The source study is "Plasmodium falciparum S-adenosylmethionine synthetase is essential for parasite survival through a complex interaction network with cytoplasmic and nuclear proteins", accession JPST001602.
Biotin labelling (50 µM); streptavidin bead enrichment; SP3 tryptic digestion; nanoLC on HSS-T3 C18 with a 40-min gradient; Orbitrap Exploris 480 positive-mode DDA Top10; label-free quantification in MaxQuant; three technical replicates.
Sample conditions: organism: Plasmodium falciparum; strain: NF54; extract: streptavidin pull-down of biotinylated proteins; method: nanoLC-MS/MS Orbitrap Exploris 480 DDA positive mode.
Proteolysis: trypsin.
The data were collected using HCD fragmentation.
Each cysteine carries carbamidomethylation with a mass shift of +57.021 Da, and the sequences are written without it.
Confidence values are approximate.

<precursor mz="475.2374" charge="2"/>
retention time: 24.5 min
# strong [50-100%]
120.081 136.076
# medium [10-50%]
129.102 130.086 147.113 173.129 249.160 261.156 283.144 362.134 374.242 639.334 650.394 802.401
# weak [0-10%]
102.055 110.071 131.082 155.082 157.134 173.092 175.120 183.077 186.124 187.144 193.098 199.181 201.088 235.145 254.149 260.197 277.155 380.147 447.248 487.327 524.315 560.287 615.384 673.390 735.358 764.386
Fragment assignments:
147.113,y1
260.197,y2
524.315,y4
639.334,y5
802.401,y6
129.102,y1-H2O
130.086,y1-NH3
254.149,y4-NH3^2
283.144,a2
249.160,int(YI-CO)
277.155,int(YI)
362.134,int(YDT-H2O)
380.147,int(YDT)
120.081,F immonium
136.076,Y immonium
Match: FYDTYIK
Confidence: near certain, 99%
Modified residues: none | Theoretical neutral mass: 948.4593 Da | Error: +1.0 ppm | Explained intensity: 66% | Bond coverage: 5 of 6 | Neutral mass: 948.460 Da | Residues the ladder does not order: T4-Y5